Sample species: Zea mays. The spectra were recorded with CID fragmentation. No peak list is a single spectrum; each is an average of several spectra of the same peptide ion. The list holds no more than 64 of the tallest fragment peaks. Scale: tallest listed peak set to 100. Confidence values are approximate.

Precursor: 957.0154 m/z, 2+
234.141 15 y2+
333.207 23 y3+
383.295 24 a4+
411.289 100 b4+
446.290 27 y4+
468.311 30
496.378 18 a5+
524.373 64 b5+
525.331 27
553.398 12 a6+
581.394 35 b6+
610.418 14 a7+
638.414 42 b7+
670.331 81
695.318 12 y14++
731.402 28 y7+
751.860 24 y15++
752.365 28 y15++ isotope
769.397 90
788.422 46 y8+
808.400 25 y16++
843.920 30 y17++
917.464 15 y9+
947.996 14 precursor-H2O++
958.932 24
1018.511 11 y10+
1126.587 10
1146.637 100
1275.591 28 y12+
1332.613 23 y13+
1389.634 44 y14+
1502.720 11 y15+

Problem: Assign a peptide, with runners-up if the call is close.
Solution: IIALLGGPC(+57.02)TEGPGMIVSK (0.99)